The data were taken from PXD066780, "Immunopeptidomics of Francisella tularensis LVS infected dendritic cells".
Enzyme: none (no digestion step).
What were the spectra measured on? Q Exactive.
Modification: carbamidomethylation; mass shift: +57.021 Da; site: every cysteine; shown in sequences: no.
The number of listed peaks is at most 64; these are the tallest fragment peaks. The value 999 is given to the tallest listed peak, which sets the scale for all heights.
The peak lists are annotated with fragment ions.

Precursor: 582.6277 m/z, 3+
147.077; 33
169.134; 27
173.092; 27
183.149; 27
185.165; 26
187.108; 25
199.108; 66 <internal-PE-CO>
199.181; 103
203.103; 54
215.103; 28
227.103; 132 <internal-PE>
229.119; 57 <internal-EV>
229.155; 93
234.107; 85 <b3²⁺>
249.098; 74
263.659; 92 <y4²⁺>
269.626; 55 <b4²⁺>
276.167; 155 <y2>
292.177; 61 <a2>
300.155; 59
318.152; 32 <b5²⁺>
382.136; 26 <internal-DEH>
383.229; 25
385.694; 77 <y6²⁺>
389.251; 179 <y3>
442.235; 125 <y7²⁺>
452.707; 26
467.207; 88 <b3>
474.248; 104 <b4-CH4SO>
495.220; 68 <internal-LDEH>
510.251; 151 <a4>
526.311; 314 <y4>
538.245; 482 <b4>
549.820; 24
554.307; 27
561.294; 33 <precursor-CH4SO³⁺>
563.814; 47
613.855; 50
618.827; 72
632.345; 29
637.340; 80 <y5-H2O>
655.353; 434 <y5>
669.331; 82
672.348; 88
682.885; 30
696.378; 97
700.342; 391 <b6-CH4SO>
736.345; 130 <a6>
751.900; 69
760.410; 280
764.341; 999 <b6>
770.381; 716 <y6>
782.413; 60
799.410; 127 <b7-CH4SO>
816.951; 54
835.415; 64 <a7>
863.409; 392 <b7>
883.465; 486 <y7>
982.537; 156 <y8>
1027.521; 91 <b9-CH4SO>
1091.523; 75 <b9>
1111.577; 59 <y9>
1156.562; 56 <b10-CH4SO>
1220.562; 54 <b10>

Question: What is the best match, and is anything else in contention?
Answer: RYM(+15.99)APEVLDEHIRT, 99%

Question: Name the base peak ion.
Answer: The signal at m/z 764.341 is annotated b6: the first 6 residues (RYMAPE), charge 1+.

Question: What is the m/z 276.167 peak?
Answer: m/z 276.167 corresponds to y2, i.e. the last 2 residues (RT), charge 1+.

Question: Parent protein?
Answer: Activin receptor type-1-like (Acvrl1, Q61288, Mus musculus), residues 373 to 386.